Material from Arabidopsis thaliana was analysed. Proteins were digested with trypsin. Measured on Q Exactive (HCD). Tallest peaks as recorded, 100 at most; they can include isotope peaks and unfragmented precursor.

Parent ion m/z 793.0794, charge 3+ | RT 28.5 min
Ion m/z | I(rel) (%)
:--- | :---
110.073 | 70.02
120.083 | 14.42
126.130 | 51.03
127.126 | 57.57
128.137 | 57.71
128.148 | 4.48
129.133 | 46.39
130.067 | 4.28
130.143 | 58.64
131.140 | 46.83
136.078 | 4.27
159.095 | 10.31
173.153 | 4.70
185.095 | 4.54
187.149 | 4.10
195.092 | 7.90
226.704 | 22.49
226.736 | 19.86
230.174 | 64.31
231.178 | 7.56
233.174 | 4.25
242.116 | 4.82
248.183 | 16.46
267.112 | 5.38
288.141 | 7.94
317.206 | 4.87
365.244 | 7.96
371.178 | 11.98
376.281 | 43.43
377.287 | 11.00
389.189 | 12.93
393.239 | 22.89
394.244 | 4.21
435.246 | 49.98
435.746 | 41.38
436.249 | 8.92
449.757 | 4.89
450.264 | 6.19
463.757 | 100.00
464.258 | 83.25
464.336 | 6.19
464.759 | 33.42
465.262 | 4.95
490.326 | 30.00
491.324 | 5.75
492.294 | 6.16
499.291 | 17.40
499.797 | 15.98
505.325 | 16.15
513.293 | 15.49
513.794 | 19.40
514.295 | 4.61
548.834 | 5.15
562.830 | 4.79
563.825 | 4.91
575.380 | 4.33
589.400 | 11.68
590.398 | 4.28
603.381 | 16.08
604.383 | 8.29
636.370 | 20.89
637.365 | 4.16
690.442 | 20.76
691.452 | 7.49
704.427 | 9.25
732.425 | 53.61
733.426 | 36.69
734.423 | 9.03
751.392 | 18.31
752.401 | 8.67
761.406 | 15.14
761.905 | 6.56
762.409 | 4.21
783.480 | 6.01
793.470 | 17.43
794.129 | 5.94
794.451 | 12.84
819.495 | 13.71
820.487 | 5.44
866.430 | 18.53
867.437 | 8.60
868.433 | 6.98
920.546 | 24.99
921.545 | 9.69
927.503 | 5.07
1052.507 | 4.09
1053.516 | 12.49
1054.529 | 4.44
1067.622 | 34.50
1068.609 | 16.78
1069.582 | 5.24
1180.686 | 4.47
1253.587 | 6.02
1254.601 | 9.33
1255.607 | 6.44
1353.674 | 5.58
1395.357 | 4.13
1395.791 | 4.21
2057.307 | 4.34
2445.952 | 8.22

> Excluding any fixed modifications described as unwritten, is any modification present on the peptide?
Yes, specifically a TMT 6/10/11-plex tag on the N-terminus and a TMT 6/10/11-plex tag on K16.

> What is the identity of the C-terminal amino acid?
K = lysine.

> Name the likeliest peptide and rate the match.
{"(tmt)-YPIEHGVVSNWDDMEK(tmt)": "near certain, 99%"}

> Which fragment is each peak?
- 463.76: b6^2+
- 464.26: b6^2+ M+1
- 110.07: immonium H
- 230.17: whole tag
- 130.14: reporter ion
- 128.14: reporter ion
- 127.13: reporter ion
- 732.43: b4
- 126.13: reporter ion
- 435.25: b5^2+
- 131.14: reporter ion
- 129.13: reporter ion
- 376.28: y1
- 435.75: b5^2+ M+1
- 733.43: b4 M+1
- 464.76: b6^2+ M+2
- 393.24: b1
- 636.37: y3
- 513.79: b7^2+ M+1
- 866.43: y5
- 751.39: y4
- 505.33: y2
- 603.38: b3
- 513.29: b7^2+
- 377.29: y1 M+1
- 159.10: immonium W
- 704.43: a4
- 734.42: b4 M+2
- 436.25: b5^2+ M+2
- 752.40: y4 M+1
- 867.44: y5 M+1
- 604.38: b3 M+1
- 365.24: a1
- 195.09: int(HG)
- 231.18: whole tag M+1
- 868.43: y5 M+2
- 1253.59: y8
- 267.11: int(EH)
- 465.26: b6^2+ M+3
- 562.83: b8^2+
- 514.30: b7^2+ M+2
- 575.38: a3
- 136.08: immonium Y
- 394.24: b1 M+1
- 637.37: y3 M+1
- 1052.51: y6

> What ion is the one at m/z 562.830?
m/z 562.830 is due to b8^2+, that is, the first 8 residues (YPIEHGVV), charge 2+.

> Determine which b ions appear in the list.
b1, b3, b4, b5, b6, b7 and b8.